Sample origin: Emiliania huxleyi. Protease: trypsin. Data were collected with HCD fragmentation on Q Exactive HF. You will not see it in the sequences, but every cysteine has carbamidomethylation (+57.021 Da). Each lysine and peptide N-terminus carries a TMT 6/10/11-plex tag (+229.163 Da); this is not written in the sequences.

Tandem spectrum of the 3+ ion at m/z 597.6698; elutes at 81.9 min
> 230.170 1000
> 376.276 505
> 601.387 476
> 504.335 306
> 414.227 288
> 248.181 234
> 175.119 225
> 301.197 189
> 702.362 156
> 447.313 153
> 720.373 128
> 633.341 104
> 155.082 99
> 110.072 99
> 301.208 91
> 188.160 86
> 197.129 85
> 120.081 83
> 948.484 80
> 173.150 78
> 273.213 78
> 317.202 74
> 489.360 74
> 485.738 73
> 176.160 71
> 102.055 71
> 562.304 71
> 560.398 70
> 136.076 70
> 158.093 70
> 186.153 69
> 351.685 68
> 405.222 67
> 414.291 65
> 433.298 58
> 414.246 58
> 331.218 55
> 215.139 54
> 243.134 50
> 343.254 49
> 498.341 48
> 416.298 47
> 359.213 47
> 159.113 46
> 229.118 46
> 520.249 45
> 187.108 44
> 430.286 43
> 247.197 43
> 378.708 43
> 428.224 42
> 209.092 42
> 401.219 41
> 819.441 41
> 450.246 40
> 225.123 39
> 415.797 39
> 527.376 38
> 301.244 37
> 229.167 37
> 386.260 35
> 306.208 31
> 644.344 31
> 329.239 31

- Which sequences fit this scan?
  * SSTGASVELEPGAK (0.99)

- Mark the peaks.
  [(376.28, "y1"), (447.31, "y2"), (504.34, "y3"), (601.39, "y4"), (301.20, "y4^2"), (317.20, "b1"), (562.30, "b4"), (633.34, "b5"), (720.37, "b6"), (819.44, "b7"), (948.48, "b8"), (430.29, "y2-17"), (702.36, "b6-18"), (102.06, "immonium E"), (230.17, "tag ion")]

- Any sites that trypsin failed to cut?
  No missed sites.